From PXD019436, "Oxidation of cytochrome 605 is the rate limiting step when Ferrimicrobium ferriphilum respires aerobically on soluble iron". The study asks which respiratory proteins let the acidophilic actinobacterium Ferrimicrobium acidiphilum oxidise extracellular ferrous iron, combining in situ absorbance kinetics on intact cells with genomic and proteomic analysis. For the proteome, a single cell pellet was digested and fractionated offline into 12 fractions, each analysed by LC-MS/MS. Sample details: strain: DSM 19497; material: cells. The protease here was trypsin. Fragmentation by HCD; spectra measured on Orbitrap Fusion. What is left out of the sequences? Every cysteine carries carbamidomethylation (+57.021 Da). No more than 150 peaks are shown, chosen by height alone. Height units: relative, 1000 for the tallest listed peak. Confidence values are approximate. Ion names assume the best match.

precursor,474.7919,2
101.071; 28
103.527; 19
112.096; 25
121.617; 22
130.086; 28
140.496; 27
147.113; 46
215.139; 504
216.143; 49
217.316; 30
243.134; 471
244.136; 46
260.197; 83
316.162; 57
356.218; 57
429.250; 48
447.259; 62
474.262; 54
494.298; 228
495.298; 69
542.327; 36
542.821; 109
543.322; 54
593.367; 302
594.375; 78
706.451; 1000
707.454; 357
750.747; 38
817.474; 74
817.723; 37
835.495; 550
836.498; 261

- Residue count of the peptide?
  It has 8 residues.

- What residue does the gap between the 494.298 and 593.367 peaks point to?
  The gap amounts to 99.069; the matching residue is valine (V) at residue mass 99.068.

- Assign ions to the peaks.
  130.086: y1-NH3+; 147.113: y1+; 215.139: a2+; 216.143: a2+ isotope; 243.134: b2+; 244.136: b2+ isotope; 260.197: y2+; 356.218: b3+; 447.259: int IVSF; 494.298: y4+; 495.298: y4+ isotope; 593.367: y5+; 594.375: y5+ isotope; 706.451: y6+; 707.454: y6+ isotope; 835.495: y7+; 836.498: y7+ isotope

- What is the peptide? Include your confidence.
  {"IEIVSFLK": "99%"}

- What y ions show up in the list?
  y1, y2, y4, y5, y6 and y7.

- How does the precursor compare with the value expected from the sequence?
  A theoretical m/z of 474.7919 puts the error at +0.1 ppm.

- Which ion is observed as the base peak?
  That's y6+ at m/z 706.451, in other words the last 6 residues (IVSFLK), charge 1+.